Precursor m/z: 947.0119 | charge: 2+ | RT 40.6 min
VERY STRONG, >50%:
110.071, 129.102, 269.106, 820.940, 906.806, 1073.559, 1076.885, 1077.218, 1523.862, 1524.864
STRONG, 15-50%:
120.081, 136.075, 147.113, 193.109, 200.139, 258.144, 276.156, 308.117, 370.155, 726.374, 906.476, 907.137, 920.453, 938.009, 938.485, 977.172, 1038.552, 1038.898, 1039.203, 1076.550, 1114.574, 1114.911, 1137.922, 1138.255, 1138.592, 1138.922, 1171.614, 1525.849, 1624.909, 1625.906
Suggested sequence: HMTPMEEVVVLLNKPR 60%
Observed mass: 1892.009 Da
Matched peaks:
110.071: immonium H
269.106: b2
370.155: b3
938.009: precursor-H2O++
938.485: precursor-NH3++
1523.862: y13
1524.864: y13 isotope
1624.909: y14
1625.906: y14 isotope

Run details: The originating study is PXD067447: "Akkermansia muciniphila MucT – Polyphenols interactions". Sample origin: Akkermansia muciniphila ATCC BAA-835. Experimental condition: strain: MucT (ATCC BAA-835); material: cells; medium: basal medium; treatment: vehicle control; time: 21 h. Peptides were produced with trypsin as the protease. The fragmentation method was HCD, and the measurements were made on Orbitrap Exploris 480.